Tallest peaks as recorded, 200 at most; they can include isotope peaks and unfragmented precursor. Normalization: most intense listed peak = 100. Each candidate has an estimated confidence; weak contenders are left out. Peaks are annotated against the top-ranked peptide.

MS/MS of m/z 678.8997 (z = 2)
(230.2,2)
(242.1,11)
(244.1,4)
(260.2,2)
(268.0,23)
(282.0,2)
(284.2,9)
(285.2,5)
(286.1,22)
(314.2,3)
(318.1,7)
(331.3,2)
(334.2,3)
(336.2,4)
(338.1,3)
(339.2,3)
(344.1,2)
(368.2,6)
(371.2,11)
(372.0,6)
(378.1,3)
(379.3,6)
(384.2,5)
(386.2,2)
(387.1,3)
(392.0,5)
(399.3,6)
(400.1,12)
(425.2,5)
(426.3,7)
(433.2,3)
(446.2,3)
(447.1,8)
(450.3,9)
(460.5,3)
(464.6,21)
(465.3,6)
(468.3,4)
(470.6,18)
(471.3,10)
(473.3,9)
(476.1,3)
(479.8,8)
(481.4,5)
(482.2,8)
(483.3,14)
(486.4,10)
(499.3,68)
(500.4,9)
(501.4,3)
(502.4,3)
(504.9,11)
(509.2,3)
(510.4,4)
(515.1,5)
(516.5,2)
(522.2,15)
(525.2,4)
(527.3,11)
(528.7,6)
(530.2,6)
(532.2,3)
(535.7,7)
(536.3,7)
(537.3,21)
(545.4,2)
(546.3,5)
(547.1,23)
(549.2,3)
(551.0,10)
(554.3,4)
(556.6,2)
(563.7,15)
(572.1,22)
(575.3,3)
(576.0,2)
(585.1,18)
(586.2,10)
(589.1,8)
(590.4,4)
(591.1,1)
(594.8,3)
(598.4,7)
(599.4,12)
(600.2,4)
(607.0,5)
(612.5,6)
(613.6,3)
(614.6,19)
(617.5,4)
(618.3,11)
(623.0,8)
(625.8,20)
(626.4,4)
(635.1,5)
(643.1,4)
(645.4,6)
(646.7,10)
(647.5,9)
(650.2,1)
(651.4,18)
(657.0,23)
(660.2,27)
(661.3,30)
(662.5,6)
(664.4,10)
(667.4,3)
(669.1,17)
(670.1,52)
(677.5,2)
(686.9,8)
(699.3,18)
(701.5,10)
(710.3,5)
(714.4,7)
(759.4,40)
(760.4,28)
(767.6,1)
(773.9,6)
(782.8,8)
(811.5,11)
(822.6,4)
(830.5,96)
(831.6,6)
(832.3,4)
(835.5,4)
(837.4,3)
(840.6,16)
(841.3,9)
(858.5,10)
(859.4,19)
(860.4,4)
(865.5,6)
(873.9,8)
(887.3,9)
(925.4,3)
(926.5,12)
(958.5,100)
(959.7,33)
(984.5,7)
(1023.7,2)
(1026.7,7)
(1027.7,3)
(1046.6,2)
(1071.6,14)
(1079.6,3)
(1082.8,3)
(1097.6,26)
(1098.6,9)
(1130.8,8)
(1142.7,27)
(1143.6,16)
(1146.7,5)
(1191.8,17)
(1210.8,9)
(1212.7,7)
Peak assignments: 260.2 y2, 286.1 b3, 314.2 y3-NH3, 331.3 y3, 384.2 y4-H2O, 399.3 b4, 482.2 y5-NH3, 499.3 y5, 500.4 y5 iso1, 527.3 b5, 598.4 b6, 612.5 y6, 613.6 y6 iso1, 670.1 precursor-H2O++, 759.4 y7, 830.5 y8, 831.6 y8 iso1, 858.5 b8, 958.5 y9, 959.7 y9 iso1, 1071.6 y10, 1079.6 b11-H2O, 1097.6 b11, 1098.6 b11 iso1, 1142.7 y11, 1143.6 y11 iso1, 1210.8 b12
Interpretation: ITALQAM[+15.9949]LPAALK [high]
Mods: oxidation on M7 | Elemental formula: C61H109N15O17S | Error: +0.1 ppm | Intensity explained: 36% | Bond coverage: 10 of 12 | Protein: Replication restart protein PriA (priA, P94461) | Order not fixed by the main ion series: I1-T2, P9-A10

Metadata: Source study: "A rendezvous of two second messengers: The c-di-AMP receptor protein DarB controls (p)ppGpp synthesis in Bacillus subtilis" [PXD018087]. Species: Bacillus subtilis subsp. subtilis str. 168. The sample: strain: 168; material: affinity pull-down eluate; extract: SDS-PAGE gel band, in-gel trypsin digest. The digest was prepared with trypsin. Fragmentation used: CID. Fragment m/z values are accurate only to about 0.5.